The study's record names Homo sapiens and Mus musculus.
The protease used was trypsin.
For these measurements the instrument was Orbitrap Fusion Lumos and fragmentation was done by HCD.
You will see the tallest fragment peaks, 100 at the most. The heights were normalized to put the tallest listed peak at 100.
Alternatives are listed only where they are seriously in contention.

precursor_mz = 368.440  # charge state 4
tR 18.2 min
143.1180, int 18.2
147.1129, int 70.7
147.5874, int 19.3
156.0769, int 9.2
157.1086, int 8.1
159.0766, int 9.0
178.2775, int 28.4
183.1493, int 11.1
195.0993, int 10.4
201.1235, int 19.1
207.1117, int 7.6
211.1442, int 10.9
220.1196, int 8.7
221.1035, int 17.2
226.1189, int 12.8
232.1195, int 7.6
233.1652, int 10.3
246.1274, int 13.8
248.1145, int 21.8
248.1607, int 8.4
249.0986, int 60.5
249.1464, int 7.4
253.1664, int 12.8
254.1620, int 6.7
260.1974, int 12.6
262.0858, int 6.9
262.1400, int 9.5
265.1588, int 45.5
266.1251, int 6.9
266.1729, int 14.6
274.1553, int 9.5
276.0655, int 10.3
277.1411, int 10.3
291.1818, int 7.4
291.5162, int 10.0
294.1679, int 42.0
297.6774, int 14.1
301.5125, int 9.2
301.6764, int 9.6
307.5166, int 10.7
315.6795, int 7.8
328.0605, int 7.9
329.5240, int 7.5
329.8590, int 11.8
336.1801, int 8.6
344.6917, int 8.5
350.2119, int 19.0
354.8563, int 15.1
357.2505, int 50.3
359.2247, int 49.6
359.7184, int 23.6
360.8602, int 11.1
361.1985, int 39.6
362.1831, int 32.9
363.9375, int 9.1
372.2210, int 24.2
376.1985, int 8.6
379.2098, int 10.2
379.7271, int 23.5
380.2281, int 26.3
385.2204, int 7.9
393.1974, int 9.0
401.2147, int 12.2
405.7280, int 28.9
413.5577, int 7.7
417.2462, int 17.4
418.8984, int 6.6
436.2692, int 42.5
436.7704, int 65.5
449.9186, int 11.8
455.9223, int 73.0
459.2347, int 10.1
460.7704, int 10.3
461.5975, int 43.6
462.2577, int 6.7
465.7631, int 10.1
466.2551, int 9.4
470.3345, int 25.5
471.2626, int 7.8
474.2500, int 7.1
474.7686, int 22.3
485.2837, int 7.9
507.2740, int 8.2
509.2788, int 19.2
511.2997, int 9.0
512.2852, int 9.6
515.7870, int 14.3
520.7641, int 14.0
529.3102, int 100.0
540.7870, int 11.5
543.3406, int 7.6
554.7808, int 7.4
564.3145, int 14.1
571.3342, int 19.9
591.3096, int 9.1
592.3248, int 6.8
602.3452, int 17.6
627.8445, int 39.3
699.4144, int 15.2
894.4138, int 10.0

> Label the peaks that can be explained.
y1+ = 147.1129, y2+ = 262.1400, y8++ = 520.7641, y9+++ = 393.1974, b2+ = 294.1679, b2++ = 147.5874, b5++ = 344.6917, b7++ = 474.7686, b8++ = 554.7808, b2-NH3+ = 277.1411, b3-H2O++ = 207.1117, b5-NH3++ = 336.1801, b7-H2O++ = 465.7631, b7-NH3++ = 466.2551, a2+ = 266.1729, precursor-H2O++++ = 363.9375

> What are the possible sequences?
RHHTRLFC(cam)TDK (near certain, 99%)

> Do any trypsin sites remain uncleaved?
No cut occurred after R1 and R5, so the count is 2.

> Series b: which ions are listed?
b2, b5, b7 and b8.